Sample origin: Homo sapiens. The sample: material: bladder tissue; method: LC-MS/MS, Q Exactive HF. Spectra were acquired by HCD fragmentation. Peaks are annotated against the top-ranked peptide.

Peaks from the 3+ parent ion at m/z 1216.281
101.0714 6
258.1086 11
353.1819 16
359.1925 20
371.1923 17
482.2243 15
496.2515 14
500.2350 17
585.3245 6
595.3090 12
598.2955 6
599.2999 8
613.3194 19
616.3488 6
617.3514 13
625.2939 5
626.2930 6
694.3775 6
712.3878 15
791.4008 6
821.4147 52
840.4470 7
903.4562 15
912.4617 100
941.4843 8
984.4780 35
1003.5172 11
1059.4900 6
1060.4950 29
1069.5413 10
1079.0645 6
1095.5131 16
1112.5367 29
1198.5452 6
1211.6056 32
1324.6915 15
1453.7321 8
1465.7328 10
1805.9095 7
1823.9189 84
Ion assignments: y3 +PDK = 359.1925, y4 +H = 496.2515, y5 +E = 625.2939, y7 +PV = 821.4147, y8 +Y = 984.4780, y9 +Q = 1112.5367, y10 +V = 1211.6056, y11 +L = 1324.6915, y12 +E = 1453.7321, y13^2+ +Q = 791.4008, b16 = 1823.9189, b16^2+ = 912.4617, y9-NH3 = 1095.5131, b16-H2O = 1805.9095, b16-H2O^2+ = 903.4562, internal QE = 258.1086, internal ELQ-H2O = 353.1819, internal ELQ = 371.1923, internal ELQE = 500.2350, imm. Q = 101.0714
Candidates: {"PQVTWEDIGGLEDVKRELQELVQYPVEHPDK": "very likely"}
Modified residues: none | Monoisotopic mass: 3645.8315 Da | Explained intensity: 71% | Taxon: Homo sapiens | Neutral mass: 3645.821 Da | Order taken from the database: P1-R16, E17-L18, P25-V26, P29-K31